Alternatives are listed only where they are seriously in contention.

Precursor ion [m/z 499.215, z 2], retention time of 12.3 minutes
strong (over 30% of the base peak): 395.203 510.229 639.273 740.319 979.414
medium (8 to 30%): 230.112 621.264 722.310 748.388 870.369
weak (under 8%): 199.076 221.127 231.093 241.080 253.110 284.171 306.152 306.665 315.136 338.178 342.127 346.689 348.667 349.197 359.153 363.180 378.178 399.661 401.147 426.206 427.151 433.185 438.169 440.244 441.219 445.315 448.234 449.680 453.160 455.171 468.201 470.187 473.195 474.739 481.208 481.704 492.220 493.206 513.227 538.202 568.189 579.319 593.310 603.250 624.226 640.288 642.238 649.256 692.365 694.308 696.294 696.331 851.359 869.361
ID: QETEDGYR
Probability: 99%
Share of listed intensity explained: 51% | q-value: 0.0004 | Protein match: Uncharacterized protein (CCNA_03216, A0A0H3CB22) | Precursor neutral mass: 996.415 Da | Order not fixed by the main ion series: Y7-R8
Matched peaks: 740.32 y6; 395.20 y3; 510.23 y4; 639.27 y5; 621.26 y5-H2O; 230.11 a2; 722.31 y6-H2O; 851.36 y7-H2O; 642.24 b6-H2O; 869.36 y7; 338.18 y2; 342.13 b3-NH3; 378.18 y3-NH3; 493.21 y4-NH3; 470.19 b4-H2O; 492.22 y4-H2O; 241.08 b2-NH3; 359.15 b3

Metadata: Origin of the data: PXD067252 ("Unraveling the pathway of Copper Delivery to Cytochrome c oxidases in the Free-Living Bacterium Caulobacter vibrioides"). Species sampled: Caulobacter vibrioides NA1000. The sample: strain: NA1000; material: whole cells. Enzyme used for proteolysis: trypsin. The spectra were recorded on timsTOF Pro.